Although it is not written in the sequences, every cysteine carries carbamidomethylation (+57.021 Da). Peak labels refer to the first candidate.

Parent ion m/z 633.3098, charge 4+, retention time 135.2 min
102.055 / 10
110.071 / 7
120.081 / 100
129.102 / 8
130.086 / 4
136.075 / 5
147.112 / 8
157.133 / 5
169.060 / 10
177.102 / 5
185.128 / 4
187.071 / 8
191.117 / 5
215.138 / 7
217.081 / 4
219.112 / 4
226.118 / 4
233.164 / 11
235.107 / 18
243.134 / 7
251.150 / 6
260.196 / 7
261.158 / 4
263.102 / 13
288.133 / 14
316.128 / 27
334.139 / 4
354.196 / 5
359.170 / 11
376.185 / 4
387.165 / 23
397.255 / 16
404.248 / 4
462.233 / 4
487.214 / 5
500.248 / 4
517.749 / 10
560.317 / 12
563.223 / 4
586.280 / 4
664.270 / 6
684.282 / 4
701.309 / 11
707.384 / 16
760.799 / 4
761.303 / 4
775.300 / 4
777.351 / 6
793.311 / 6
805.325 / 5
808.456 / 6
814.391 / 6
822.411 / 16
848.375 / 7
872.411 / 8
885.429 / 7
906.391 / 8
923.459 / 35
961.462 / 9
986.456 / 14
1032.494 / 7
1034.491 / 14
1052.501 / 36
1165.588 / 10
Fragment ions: immonium F = 120.081 | y8 = 1052.501 | y7 = 923.459 | b3-H2O = 316.128 | b4-H2O = 387.165 | internal DF-CO = 235.107 | y3 = 397.255 | y5 = 707.384 | y6 = 822.411 | b9-H2O = 986.456 | y8-H2O = 1034.491 | internal DF = 263.102 | y4 = 560.317 | internal FI-CO = 233.164 | b2-H2O = 169.060 | y8-H2O++ = 517.749 | y9 = 1165.588 | a1 = 102.055 | b2 = 187.071 | y1-H2O = 129.102 | y1 = 147.112 | b8-H2O = 872.411 | immonium H = 110.071 | internal IE = 243.134 | y2 = 260.196 | internal IE-CO = 215.138 | internal HI = 251.150 | internal AL-CO = 157.133 | immonium Y = 136.075 | y5++ = 354.196 | internal DKEN = 487.214 | internal FA-CO = 191.117 | internal FI = 261.158 | b3 = 334.139 | y1-NH3 = 130.086 | internal AL = 185.128 | b5-H2O = 500.248 | internal TD = 217.081 | internal DFYH = 563.223 | internal DFI = 376.185 | y7++ = 462.233 | internal FA = 219.112
Suggested sequence: EGFALDKENVDFIETDFYHIK (secure)
PTMs: none; Formula: C117H168N26O37; Precursor mass error: +1.5 ppm; Explained intensity: 79%; Bond coverage: 11 of 20; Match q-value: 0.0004; Measured neutral mass: 2529.210 Da

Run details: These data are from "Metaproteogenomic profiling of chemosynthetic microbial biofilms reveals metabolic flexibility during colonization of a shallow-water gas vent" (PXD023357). Experimental condition: organism: microbial mat metagenome (Epsilon- and Gammaproteobacteria); material: filamentous microbial biofilm; setting: shallow-water marine gas vent, about 3 m depth; extract: total protein, Laemmli buffer and urea, in-gel trypsin digest; method: label-free nanoLC-MS/MS, C18, Q Exactive HF, data-dependent acquisition. Proteins were subjected to digestion with trypsin.